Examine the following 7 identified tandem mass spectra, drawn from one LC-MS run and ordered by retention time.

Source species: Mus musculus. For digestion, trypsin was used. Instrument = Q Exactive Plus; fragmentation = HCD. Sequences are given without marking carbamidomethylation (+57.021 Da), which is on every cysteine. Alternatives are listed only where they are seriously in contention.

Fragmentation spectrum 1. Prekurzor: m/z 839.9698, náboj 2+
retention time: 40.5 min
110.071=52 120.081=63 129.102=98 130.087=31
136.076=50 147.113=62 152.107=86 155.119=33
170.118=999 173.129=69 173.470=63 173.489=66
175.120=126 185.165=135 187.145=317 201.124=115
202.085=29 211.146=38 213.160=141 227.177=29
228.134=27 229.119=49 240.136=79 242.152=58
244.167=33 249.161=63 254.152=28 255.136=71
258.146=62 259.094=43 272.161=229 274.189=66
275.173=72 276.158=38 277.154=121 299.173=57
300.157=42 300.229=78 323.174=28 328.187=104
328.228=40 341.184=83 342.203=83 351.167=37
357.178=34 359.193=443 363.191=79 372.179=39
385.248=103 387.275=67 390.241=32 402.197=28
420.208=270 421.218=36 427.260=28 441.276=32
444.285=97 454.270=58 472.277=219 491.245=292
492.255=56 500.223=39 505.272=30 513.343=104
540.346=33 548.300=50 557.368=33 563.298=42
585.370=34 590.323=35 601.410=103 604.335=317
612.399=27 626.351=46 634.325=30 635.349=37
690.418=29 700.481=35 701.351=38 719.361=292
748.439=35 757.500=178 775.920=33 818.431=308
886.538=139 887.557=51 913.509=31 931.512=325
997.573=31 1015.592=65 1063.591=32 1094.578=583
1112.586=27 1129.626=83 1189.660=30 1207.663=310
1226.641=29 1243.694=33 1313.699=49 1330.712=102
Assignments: y1-H2O (129.102), y1-NH3 (130.087), Imm-Y (136.076), y1 (147.113), a2 (173.129), b2 (201.124), b3-H2O (240.136), int. LAG (242.152), b3 (258.146), y2 (276.158), int. DLA (300.157), int. LVD (328.187), int. SGK(hib)-H2O (341.184), int. DLAG (357.178), int. SGK(hib) (359.193), y3 (363.191), int. GK(hib)L (385.248), int. LYL (390.241), y4-H2O (402.197), y4 (420.208), int. LVDL (441.276), a4 (444.285), b4-H2O (454.270), b4 (472.277), y5 (491.245), a5 (557.368), b5 (585.370), y6 (604.335), y7-H2O (701.351), y7 (719.361), b6 (748.439), y8 (818.431), y9-H2O (913.509), y9 (931.512), y10 (1094.578), y11-H2O (1189.660), y11 (1207.663)
Shortlist: {"LSGK(hib)LYLVDLAGSEK": "90%"}

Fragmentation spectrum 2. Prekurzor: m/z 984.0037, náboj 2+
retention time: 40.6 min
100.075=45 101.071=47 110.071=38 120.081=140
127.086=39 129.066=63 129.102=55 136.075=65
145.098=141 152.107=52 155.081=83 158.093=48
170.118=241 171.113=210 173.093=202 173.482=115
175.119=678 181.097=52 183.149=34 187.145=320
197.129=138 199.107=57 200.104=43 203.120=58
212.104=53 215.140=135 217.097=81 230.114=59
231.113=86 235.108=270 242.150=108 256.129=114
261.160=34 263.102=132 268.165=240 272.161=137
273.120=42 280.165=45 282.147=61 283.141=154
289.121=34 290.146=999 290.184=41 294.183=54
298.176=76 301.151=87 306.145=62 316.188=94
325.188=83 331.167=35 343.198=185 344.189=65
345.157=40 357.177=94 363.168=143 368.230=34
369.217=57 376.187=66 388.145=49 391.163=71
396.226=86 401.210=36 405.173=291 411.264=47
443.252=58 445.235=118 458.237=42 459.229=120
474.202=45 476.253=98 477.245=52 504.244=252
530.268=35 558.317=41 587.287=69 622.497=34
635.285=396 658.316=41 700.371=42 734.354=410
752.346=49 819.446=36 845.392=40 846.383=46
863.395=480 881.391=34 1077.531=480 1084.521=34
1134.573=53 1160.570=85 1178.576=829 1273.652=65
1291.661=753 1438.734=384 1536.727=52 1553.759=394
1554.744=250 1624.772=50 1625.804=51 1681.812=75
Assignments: int. GA-CO (101.071), Imm-F (120.081), int. GA (129.066), a2 (145.098), b2-H2O (155.081), y1-NH3 (158.093), int. IG (171.113), b2 (173.093), y1 (175.119), int. TI-CO (187.145), int. TI-H2O (197.129), int. TI (215.140), int. DF-CO (235.108), int. IGA (242.150), int. FL (261.160), int. DF (263.102), b3-H2O (268.165), int. TIG (272.161), y2-NH3 (273.120), y2 (290.146), int. TK(hib)-H2O (298.176), int. TK(hib) (316.188), b4-H2O (325.188), b4 (343.198), int. IGAD (357.177), int. DFL (376.187), y3-NH3 (388.145), int. GADF (391.163), b5-H2O (396.226), y3 (405.173), int. K(hib)EV (443.252), int. EVMV (459.229), y4 (504.244), y8-H2O^2+ (530.268), int. LTK(hib)E (558.317), y5 (635.285), b7-H2O (658.316), y6 (734.354), y7-H2O (845.392), y7 (863.395), y8 (1077.531), y9-H2O (1160.570), y9 (1178.576), y10-H2O (1273.652), y10 (1291.661), y11 (1438.734), y12-NH3 (1536.727), y12 (1553.759), y14 (1681.812)
Shortlist: {"ATIGADFLTK(hib)EVMVDDR": "90%"}

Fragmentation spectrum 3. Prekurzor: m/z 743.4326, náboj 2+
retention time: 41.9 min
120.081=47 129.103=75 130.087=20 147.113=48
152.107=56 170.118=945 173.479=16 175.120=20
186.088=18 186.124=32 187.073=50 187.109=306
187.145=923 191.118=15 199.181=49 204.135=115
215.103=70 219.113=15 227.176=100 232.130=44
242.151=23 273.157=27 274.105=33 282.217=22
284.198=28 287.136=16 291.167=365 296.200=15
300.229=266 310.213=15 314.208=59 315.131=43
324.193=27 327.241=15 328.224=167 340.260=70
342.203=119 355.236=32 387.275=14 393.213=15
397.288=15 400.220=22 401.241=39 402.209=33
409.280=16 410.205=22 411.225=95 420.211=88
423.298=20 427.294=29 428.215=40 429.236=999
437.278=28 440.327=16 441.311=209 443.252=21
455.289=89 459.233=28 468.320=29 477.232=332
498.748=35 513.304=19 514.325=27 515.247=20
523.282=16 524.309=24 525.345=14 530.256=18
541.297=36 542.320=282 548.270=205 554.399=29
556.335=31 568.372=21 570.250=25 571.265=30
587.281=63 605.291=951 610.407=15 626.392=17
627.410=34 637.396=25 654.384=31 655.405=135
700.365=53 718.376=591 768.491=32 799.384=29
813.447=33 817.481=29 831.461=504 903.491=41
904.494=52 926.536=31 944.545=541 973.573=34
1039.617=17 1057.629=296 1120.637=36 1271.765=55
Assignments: y1-H2O (129.103), y1-NH3 (130.087), y1 (147.113), int. GAG (186.088), y2-H2O (186.124), int. GE (187.073), a2 (187.109), int. LL-CO (199.181), y2 (204.135), b2 (215.103), int. LL (227.176), int. LGA (242.151), y3-H2O (273.157), int. GES (274.105), int. LLG (284.198), y3 (291.167), int. K(hib)L-CO (300.229), int. VK(hib) (314.208), int. GAGE (315.131), int. K(hib)L (328.224), int. LLL (340.260), int. LLGA (355.236), a3 (401.241), b3-H2O (411.225), y4 (420.211), int. VK(hib)L (427.294), b3 (429.236), int. K(hib)LL (441.311), y5 (477.232), a4 (514.325), b4-H2O (524.309), y6-H2O (530.256), b4 (542.320), y6 (548.270), y7-H2O (587.281), y7 (605.291), a5 (627.410), b5-H2O (637.396), b5 (655.405), y8-H2O (700.365), y8 (718.376), b6 (768.491), y9-H2O (813.447), y9 (831.461), y10-H2O (926.536), y10 (944.545), y11-H2O (1039.617), y11 (1057.629), y12 (1271.765)
Shortlist: {"DVK(hib)LLLLGAGESGK": "90%"}

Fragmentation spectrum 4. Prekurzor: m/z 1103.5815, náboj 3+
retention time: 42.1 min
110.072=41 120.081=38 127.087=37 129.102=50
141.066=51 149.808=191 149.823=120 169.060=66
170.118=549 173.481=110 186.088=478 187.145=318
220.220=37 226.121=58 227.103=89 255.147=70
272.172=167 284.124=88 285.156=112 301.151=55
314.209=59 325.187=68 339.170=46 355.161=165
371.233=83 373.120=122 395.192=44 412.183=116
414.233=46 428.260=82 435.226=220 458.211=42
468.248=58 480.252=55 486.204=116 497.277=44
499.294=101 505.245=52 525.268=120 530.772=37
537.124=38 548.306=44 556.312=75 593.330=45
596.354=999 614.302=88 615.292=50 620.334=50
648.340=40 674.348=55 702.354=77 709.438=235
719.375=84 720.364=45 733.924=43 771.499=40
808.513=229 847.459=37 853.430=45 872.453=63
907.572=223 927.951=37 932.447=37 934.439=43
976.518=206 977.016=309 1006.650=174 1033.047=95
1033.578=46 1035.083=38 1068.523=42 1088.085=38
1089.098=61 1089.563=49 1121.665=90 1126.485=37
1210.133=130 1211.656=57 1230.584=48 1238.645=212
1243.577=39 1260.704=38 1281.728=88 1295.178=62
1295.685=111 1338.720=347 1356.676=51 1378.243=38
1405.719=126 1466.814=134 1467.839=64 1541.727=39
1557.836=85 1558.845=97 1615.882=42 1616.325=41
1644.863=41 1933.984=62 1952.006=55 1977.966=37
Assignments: b2-NH3 (169.060), b2 (186.088), int. PAG (226.121), int. PE (227.103), y2-NH3 (255.147), y2 (272.172), int. GPE (284.124), b3 (285.156), int. VK(hib) (314.209), int. PAGV (325.187), int. PEQ (355.161), y3 (371.233), int. PDC (373.120), int. GPEQ (412.183), y4 (428.260), int. K(hib)GY (435.226), int. PEQL (468.248), int. LPDC (486.204), b4 (499.294), int. K(hib)GYL (548.306), b5 (556.312), y6 (596.354), int. PDCLK (614.302), b6-NH3 (702.354), y7 (709.438), b6 (719.375), y14^2+ (733.924), y8 (808.513), b8-NH3 (872.453), y9 (907.572), y18^2+ (976.518), y18^2+ isotope (977.016), y10 (1006.650), y19^2+ (1033.047), y20-H2O^2+ (1088.085), y11 (1121.665), y22^2+ (1210.133), y23^2+ (1238.645), y24^2+ (1295.178), y24^2+ isotope (1295.685), y13 (1338.720), b24^2+ (1356.676), y14 (1466.814), y18-H2O (1933.984), y18 (1952.006)
Shortlist: {"ANVK(hib)GYLGPEQLPDCLKGCDVVVIPAGVPR via the M+1 peak": "90%"}

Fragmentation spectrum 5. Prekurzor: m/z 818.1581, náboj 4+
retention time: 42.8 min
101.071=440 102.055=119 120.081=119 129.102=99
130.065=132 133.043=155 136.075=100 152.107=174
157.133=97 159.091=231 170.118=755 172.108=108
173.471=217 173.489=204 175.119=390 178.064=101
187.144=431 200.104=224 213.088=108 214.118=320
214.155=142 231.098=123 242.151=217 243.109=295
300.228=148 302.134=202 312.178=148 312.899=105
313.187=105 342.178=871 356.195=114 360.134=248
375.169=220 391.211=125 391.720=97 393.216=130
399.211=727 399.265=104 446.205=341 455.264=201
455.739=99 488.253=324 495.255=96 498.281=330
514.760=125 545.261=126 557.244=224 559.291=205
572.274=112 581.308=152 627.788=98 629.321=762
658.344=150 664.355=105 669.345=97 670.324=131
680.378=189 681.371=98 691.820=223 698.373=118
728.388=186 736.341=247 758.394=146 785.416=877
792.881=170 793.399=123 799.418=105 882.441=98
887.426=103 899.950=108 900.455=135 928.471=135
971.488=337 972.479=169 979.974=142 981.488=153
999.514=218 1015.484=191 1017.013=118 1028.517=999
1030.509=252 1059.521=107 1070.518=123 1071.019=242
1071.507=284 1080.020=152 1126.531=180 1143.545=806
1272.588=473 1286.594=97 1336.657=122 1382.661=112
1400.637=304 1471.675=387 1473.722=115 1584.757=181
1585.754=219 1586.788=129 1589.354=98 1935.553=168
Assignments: Imm-Q (101.071), Imm-E (102.055), Imm-C(cam) (133.043), Imm-W (159.091), int. QA-CO (172.108), y1 (175.119), int. QA (200.104), int. TE-H2O (213.088), b2 (214.118), int. QI-CO (214.155), int. TE (231.098), int. QI (242.151), int. NQ (243.109), int. TEA (302.134), y2 (312.178), int. AIQ (313.187), b3 (342.178), int. NQI (356.195), int. QAC (360.134), int. CK(hib) (375.169), y3 (399.211), int. ACK(hib) (446.205), b4 (455.264), int. CK(hib)L (488.253), b5-NH3 (495.255), y4 (498.281), y9^2+ (514.760), int. ACK(hib)L (559.291), y10^2+ (572.274), b6-H2O (581.308), y11-H2O^2+ (627.788), y5 (629.321), b7-H2O (680.378), y12-H2O^2+ (691.820), b7 (698.373), y6 (728.388), y13^2+ (736.341), y7 (785.416), y14^2+ (792.881), y15^2+ (899.950), y15^2+ isotope (900.455), b9 (928.471), y8 (971.488), y16^2+ (979.974), b10-H2O (981.488), b10 (999.514), y17^2+ (1015.484), y9 (1028.517), y18-H2O^2+ (1070.518), y18-H2O^2+ isotope (1071.019), y10 (1143.545), y11 (1272.588), y12 (1400.637), y13 (1471.675), y14 (1584.757), y28^2+ (1585.754)
Shortlist: {"VNQIGSVTEAIQACK(hib)LAQEN(deam)GWGVMVSHR": "90%"}

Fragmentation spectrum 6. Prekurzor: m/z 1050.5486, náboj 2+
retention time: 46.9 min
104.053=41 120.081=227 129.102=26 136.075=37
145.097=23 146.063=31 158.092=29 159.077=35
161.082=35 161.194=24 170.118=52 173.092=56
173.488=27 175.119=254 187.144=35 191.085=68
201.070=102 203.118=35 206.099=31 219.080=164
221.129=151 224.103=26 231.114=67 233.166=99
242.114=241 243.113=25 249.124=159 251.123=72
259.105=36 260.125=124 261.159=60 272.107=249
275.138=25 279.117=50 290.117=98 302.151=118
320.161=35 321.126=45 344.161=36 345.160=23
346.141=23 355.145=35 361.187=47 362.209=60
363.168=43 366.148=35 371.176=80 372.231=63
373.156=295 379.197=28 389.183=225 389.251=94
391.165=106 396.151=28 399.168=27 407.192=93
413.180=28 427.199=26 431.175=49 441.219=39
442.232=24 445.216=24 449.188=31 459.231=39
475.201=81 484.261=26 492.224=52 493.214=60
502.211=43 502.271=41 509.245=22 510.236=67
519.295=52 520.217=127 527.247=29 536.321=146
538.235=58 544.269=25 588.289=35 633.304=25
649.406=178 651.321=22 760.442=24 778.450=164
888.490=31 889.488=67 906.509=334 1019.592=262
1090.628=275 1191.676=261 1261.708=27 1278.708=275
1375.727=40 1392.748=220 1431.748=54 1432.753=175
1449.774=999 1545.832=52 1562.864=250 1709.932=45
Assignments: Imm-M (104.053), Imm-F (120.081), int. AT-CO (145.097), y1-NH3 (158.092), int. SA (159.077), int. AT (173.092), y1 (175.119), a2 (191.085), b2-H2O (201.070), b2 (219.080), int. TF-CO (221.129), int. TF-H2O (231.114), int. FI-CO (233.166), int. SAT-H2O (242.114), int. TF (249.124), int. GNS (259.105), int. SAT (260.125), int. FI (261.159), b3-H2O (272.107), b3 (290.117), int. ATF-H2O (302.151), int. ATF (320.161), int. FK(hib) (362.209), a4 (363.168), b4-H2O (373.156), y2 (389.251), b4 (391.165), int. SATF (407.192), int. AIQE (442.232), a5 (510.236), y3-NH3 (519.295), y3 (536.321), b5 (538.235), b6-H2O (633.304), y4 (649.406), b6 (651.321), y5-H2O (760.442), y5 (778.450), y6-H2O (888.490), y6-NH3 (889.488), y6 (906.509), y7 (1019.592), y8 (1090.628), y9 (1191.676), y10 (1278.708), y11-NH3 (1375.727), y11 (1392.748), y12-NH3 (1432.753), y12 (1449.774), y13-NH3 (1545.832), y13 (1562.864), y14 (1709.932)
Shortlist: {"MSATFIGNSTAIQELFK(hib)R": "90%"}

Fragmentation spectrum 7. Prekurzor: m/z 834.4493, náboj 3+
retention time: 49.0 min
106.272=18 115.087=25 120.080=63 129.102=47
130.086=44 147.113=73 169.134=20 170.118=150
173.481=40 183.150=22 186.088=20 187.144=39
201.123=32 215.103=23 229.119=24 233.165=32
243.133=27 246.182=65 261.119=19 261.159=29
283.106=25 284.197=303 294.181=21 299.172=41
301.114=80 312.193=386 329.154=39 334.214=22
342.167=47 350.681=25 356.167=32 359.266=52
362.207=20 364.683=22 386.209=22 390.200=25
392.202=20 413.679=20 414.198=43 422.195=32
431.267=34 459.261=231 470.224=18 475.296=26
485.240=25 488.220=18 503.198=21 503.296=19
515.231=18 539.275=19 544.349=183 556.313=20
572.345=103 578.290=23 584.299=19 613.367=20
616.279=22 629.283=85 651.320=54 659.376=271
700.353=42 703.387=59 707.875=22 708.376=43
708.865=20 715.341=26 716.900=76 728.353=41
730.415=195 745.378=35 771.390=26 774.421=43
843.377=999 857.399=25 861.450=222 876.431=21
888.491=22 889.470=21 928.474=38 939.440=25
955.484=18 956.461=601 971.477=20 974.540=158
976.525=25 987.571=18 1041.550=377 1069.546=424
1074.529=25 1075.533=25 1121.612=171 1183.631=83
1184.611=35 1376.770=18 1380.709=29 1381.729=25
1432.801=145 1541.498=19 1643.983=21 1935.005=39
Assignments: Imm-F (120.080), y1-H2O (129.102), y1-NH3 (130.086), y1 (147.113), int. GQ (186.088), int. DL-CO (201.123), int. VD (215.103), int. DL (229.119), int. FL-CO (233.165), y2 (246.182), int. FL (261.159), int. PK(hib)-CO (284.197), int. GQL (299.172), int. N(deam)GQ (301.114), int. PK(hib) (312.193), b3 (329.154), int. K(hib)F-CO (334.214), b6-NH3^2+ (356.167), y3 (359.266), int. K(hib)F (362.207), b6^2+ (364.683), int. FLM (392.202), b7-NH3^2+ (413.679), int. N(deam)GQL (414.198), b7^2+ (422.195), int. PK(hib)F (459.261), b8-NH3^2+ (470.224), int. K(hib)FL (475.296), b4 (515.231), y5 (544.349), int. IPK(hib)F (572.345), b5 (629.283), y6 (659.376), a6 (700.353), int. PK(hib)FLM (703.387), y12-NH3^2+ (708.376), y12^2+ (716.900), b6 (728.353), y7 (730.415), int. PK(hib)FLMA (774.421), b7 (843.377), y8 (861.450), a8 (928.474), b8-NH3 (939.440), b8 (956.461), y9 (974.540), a9 (1041.550), b9 (1069.546), y10 (1121.612), b11 (1380.709), y12 (1432.801)
Shortlist: {"GRDWNVDLIPK(hib)FLMAN(deam)GQLVK": "90%"}